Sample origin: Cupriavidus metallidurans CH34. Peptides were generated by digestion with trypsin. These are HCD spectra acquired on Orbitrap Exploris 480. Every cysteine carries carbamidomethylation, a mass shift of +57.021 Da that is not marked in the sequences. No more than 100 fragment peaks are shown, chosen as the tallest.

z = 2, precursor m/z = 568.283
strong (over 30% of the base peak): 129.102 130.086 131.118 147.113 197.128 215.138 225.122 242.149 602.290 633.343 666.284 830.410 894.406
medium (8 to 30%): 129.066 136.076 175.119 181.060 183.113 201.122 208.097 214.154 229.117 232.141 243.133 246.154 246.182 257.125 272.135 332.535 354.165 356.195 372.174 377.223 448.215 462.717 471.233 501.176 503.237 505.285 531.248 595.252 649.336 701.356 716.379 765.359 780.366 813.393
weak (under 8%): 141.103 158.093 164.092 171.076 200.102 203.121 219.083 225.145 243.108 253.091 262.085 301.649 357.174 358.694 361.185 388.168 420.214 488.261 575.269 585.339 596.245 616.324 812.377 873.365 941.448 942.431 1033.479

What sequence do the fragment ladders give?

Taking the precursor at m/z 568.283 with its charge of 2+, we get a neutral mass of 1134.551 Da.

y-ion series, C-terminus onward, starting at 19.018 (water plus a proton):
y1 147.113: +128.095 = K
y2 246.182: +99.069 = V
y3 377.223: +131.041 = M
y4 505.285: +128.062 = Q
y ion 633.343: +128.058 = a mass that would fit Q, or A + G
y ion 780.366: +147.023 = M(+15.99)
y ion 894.406: +114.040 = N
Last y ion to MH+: 241.15 = a mass that would fit L/I + Q

With a proton (1.007) as the starting point, the b ladder from the N-terminus reads:
b2 242.149: +241.142 = a mass that would fit L/I + Q
b3 356.195: +114.046 = N
b4 503.237: +147.042 = M(+15.99)

Combined: (241.142 Da)NM[Oxidation](128.058 Da)QMVK. These steps give only the mass of each gap.

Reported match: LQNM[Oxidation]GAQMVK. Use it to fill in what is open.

LQ weighs 241.143, for the gap of 241.142.
GA weighs 128.059, for the gap of 128.058.
Total: 1134.553 Da calculated, 1134.551 Da from the precursor.

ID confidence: 0.99
Peak assignments: 129.102: y1-H2O+, 130.086: y1-NH3+, 147.113: y1+, 214.154: a2+, 225.122: b2-NH3+, 242.149: b2+, 246.182: y2+, 257.125: int GAQ, 356.195: b3+, 377.223: y3+, 388.168: int GAQM, 488.261: y4-NH3+, 503.237: b4+, 505.285: y4+, 616.324: y6-NH3+, 633.343: y6+, 716.379: y7-CH4SO+, 780.366: y7+, 873.365: b8-NH3+, 894.406: y8+
Likely interfering peptide: ELEVAM[Oxidation]SEGR/2 at m/z 568.77, with 175.119: y1+, 232.141: y2+, 243.133: b2+, 361.185: y3+, 448.215: y4+, 595.252: y5+, 666.284: y6+, 765.359: y7+